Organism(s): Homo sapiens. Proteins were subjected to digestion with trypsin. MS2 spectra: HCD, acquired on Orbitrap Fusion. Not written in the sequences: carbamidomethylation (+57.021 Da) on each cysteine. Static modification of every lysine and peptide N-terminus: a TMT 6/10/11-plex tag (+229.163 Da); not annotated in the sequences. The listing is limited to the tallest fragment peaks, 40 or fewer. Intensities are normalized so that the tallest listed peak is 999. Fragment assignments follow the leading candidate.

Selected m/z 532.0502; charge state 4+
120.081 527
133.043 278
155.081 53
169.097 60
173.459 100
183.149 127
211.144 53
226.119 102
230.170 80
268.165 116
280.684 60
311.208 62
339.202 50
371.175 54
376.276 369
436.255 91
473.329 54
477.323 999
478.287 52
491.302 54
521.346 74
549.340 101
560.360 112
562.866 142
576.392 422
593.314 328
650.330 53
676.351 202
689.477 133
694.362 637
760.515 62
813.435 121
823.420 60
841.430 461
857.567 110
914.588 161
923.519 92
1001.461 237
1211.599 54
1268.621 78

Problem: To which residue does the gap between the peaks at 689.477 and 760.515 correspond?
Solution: Gap: 71.038 | Match: alanine (A) | Residue mass: 71.037

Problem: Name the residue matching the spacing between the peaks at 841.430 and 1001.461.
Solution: The gap comes to 160.031. The residue that fits is cysteine (C) with carbamidomethylation, residue mass 160.031.

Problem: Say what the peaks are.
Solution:
120.081	imm(F)
133.043	imm(C(cam))
155.081	internal-GP
169.097	internal-PA
183.149	internal-PL-CO
211.144	internal-PL
226.119	internal-GPA
230.170	tag ion
268.165	internal-PLG
339.202	internal-LGPA
371.175	internal-CPL
376.276	y1+
436.255	internal-PLGPA
477.323	y2+
478.287	b2+
549.340	internal-PLGPAL
562.866	y9++
576.392	y3+
593.314	b3+
676.351	b4-H2O+
689.477	y4+
694.362	b4+
760.515	y5+
813.435	a5+
823.420	b5-H2O+
841.430	b5+
857.567	y6+
914.588	y7+
1001.461	b6+
1211.599	b8+
1268.621	b9+

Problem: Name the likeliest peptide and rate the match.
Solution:
1. TFDTFCPLGPALVTK [99%]

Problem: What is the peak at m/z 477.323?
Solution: Peak at m/z 477.323, assigned y2+: the last 2 residues (TK), charge 1+.

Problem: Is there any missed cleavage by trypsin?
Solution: No, none.